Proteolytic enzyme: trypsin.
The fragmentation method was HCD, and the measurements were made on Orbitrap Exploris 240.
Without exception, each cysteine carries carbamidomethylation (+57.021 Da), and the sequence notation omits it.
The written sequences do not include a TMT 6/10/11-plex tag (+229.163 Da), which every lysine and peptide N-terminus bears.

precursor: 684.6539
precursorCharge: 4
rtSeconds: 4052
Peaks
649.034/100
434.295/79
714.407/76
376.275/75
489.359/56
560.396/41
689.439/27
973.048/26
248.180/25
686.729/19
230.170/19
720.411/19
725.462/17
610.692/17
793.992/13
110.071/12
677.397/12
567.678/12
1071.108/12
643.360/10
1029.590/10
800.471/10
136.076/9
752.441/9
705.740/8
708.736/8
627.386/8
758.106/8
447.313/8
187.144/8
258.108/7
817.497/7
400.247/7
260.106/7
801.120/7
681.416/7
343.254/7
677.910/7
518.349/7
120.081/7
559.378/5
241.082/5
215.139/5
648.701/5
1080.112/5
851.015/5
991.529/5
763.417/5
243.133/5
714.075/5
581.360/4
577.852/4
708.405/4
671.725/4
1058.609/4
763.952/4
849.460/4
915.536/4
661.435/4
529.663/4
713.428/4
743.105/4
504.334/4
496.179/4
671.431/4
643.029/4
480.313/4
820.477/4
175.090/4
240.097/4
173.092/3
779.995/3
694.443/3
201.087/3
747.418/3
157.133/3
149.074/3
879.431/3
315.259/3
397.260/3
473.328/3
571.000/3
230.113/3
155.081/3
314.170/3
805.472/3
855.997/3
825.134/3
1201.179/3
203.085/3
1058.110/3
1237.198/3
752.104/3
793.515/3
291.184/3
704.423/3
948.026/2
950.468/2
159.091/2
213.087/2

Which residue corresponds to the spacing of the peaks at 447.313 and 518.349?
The residue matching the gap of 71.036 is alanine (A), residue mass 71.037.

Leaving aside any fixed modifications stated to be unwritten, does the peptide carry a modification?
No.

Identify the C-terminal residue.
Lysine, K.

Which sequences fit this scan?
* KGFSYLVTATTTVGVAYAAK: high, 99%

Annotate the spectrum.
376.275: y1; 973.048: y17²⁺; 230.170: intact tag; 136.076: Y immonium; 627.386: b7²⁺; 447.313: y2; 681.416: y4; 677.910: b8²⁺; 518.349: y3; 120.081: F immonium; 577.852: b6²⁺; 763.952: b10²⁺; 713.428: b9²⁺; 805.472: b11-H2O²⁺; 855.997: b12-H2O²⁺; 704.423: b9-H2O²⁺

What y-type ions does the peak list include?
y1, y2, y3, y4 and y17.

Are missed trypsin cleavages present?
1 left uncut: after K1.